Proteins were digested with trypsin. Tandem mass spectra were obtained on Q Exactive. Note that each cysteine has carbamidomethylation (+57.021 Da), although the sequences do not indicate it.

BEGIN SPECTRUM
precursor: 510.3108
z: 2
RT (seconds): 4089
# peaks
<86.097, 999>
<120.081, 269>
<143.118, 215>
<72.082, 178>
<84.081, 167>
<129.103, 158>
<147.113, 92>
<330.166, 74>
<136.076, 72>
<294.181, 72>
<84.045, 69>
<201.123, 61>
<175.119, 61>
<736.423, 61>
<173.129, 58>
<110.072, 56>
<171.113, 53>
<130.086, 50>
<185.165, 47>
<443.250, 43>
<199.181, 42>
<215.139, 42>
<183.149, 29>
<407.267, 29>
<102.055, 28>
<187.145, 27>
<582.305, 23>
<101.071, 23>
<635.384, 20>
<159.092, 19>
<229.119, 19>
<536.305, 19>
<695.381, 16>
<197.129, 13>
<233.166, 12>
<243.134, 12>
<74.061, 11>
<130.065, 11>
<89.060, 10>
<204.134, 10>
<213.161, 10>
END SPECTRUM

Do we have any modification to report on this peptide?
Negative.

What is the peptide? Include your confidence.
GLITVELFK
Conf.: 99%
Other possibilities: nothing close

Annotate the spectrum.
147.113 y1, 294.181 y2, 407.267 y3, 536.305 y4, 635.384 y5, 736.423 y6, 171.113 b2, 129.103 y1-H2O, 130.086 y1-NH3, 143.118 a2, 173.129 internal TV-CO, 187.145 internal IT-CO, 197.129 internal IT-H2O, 201.123 internal TV, 215.139 internal IT, 229.119 internal VE, 243.134 internal EL, 330.166 internal TVE, 443.250 internal ITVE, 72.082 Imm-V, 74.061 Imm-T, 84.045 Imm-E-H2O, 84.081 Imm-K-NH3, 86.097 Imm-L/I, 102.055 Imm-E, 120.081 Imm-F

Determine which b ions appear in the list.
b2.

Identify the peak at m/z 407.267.
The peak at m/z 407.267 is the ion y3, which here means the last 3 residues (LFK), charge 1+.

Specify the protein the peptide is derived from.
Peptidyl-prolyl cis-trans isomerase CYP21-4 (CYP21-4, Q9C835), residues 90 to 98 (shared; other genes: 1).

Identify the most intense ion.
The ion Imm-L/I gives the peak at m/z 86.097; it corresponds to the immonium ion of leucine or isoleucine.